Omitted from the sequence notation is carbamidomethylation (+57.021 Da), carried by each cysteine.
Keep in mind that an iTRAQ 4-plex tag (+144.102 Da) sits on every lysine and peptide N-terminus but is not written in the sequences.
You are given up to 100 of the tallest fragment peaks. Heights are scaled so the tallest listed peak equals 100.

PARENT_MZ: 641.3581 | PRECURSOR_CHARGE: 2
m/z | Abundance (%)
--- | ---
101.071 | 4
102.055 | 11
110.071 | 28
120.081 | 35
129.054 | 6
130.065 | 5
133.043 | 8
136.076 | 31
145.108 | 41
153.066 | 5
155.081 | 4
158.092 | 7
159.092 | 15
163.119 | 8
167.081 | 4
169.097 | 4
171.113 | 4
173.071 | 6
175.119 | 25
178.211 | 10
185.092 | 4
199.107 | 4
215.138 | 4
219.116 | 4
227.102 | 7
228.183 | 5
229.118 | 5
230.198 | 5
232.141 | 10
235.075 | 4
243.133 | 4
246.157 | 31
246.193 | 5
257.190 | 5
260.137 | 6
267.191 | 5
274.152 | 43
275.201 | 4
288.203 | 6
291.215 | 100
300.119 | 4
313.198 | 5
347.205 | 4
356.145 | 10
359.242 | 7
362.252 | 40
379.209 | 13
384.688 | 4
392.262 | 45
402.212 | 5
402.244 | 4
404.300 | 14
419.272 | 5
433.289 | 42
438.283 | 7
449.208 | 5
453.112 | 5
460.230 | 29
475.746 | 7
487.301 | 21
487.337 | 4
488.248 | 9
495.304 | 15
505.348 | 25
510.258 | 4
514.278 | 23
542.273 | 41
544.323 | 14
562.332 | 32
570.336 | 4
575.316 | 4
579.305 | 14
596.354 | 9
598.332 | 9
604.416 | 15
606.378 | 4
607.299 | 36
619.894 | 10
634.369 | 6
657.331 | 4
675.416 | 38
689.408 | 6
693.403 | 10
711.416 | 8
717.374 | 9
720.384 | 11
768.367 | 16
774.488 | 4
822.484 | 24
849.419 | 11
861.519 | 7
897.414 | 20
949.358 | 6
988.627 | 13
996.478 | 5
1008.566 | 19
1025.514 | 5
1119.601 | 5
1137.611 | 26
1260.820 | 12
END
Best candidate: EWFLEAAK
P(correct): 0.99
Modified residues: only the fixed ones
Elemental formula: C56[13C]6H92N12[15N]2O15
Theoretical neutral mass: 1280.7009 Da
Share of listed intensity explained: 44%
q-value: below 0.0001
Neutral mass: 1280.702 Da
What each peak is: 102.06 is imm(E); 120.08 is imm(F); 145.11 is whole tag; 159.09 is imm(W); 246.16 is a1; 274.15 is b1; 291.22 is y1; 362.25 is y2; 433.29 is y3; 460.23 is b2; 544.32 is y4-H2O; 562.33 is y4; 579.31 is a3; 607.30 is b3; 675.42 is y5; 720.38 is b4; 822.48 is y6; 849.42 is b5; 1008.57 is y7

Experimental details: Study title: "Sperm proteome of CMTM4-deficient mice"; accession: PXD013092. The sample originates from Mus musculus. The protein sample was treated with trypsin for digestion. Acquired on Q Exactive.